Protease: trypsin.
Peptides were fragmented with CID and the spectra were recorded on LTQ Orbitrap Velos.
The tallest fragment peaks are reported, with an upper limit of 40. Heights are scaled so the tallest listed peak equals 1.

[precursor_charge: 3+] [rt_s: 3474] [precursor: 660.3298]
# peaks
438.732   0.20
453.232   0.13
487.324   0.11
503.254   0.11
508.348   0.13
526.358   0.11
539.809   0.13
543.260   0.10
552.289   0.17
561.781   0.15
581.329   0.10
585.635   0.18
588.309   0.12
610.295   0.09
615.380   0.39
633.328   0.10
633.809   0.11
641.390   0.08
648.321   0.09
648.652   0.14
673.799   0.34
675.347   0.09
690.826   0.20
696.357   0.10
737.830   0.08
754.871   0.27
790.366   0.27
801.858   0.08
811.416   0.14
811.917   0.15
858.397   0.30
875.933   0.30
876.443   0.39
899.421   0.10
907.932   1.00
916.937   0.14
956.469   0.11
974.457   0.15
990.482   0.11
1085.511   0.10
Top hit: EVELKDPYENM(+15.99)GAQLVK (99%)
Elemental formula: C86H139N21O30S | Intensity explained: 66% | Backbone bonds with an ion: 9 of 16 | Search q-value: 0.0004
Peaks accounted for:
y8++ 438.732
b4-H2O+ 453.232
y4+ 487.324
y9++ 503.254
b9-H2O++ 543.260
b5-H2O+ 581.329
y6+ 615.380
b11-H2O++ 673.799
y12++ 690.826
b6-H2O+ 696.357
b13-H2O++ 737.830
y13++ 754.871
b14-H2O++ 801.858
b7+ 811.416
b15-H2O++ 858.397
y15++ 875.933
y15++ M+1 876.443
b16-H2O++ 907.932
b16++ 916.937
b8-H2O+ 956.469
b9-H2O+ 1085.511